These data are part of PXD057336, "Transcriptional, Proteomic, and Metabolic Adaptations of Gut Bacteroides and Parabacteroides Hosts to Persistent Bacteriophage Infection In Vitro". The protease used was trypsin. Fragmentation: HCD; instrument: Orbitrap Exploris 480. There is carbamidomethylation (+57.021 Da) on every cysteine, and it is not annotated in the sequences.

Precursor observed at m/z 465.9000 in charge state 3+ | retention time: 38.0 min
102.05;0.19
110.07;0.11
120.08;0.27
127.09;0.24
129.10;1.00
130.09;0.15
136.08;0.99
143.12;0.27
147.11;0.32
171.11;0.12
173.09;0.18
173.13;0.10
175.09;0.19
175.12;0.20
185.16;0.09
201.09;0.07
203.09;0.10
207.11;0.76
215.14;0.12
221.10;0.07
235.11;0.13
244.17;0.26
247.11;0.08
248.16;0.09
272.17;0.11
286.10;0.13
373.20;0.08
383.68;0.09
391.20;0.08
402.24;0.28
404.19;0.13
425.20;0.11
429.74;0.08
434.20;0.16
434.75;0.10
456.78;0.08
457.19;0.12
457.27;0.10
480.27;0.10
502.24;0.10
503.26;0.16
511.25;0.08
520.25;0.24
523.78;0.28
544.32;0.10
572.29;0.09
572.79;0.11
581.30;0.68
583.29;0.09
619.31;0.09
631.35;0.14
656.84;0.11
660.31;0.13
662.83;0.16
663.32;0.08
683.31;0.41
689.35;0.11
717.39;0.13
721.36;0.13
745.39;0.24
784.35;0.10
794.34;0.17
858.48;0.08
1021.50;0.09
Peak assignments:
175.12 y1 +R
404.19 y3 +ND
503.26 y4 +V
631.35 y5 +K
745.39 y6 +N
373.20 y6^2
858.48 y7 +L
429.74 y7^2
480.27 y8^2 +T
523.78 y9^2 +S
581.30 y10^2 +D
662.83 y11^2 +Y
235.11 b2 +AY
572.29 y10-H2O^2
572.79 y10-NH3^2
207.11 a2
136.08 immonium Y
Sequence: AYDSTLNKVNDR, probability 0.99
Modifications: none
Formula: C58H94N18O22
Calculated monoisotopic mass: 1394.6790 Da
Error: -0.6 ppm
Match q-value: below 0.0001